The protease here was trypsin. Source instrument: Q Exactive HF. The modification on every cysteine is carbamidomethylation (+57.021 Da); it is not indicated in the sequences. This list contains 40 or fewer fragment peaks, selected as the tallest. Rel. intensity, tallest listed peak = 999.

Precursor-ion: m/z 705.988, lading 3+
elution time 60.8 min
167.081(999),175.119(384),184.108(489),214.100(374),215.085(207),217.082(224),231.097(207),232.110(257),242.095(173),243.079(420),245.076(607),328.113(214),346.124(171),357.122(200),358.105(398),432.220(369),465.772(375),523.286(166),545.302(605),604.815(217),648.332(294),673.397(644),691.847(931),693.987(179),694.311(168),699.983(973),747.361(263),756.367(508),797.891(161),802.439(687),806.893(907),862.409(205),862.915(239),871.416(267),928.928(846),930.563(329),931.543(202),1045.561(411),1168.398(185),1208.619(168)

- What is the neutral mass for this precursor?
  2114.942 Da = 3 × (m/z − 1.00728).

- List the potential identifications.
  1. QMEETDSSYDKEKLQER (confident)

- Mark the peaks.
  y1 = 175.119, y3 = 432.220, y4 = 545.302, y5 = 673.397, y6 = 802.439, y7++ = 465.772, y8 = 1045.561, y8++ = 523.286, y9 = 1208.619, y9++ = 604.815, y10++ = 648.332, y11++ = 691.847, y15++ = 928.928, b2-H2O = 242.095, b2-NH3 = 243.079, b10-H2O = 1168.398, a2 = 232.110, p-H2O+++ = 699.983, TD internal = 217.082, ET internal = 231.097, ETD-H2O internal = 328.113, ETD internal = 346.124

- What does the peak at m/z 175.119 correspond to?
  The signal at m/z 175.119 is annotated y1: the last residue (R), charge 1+.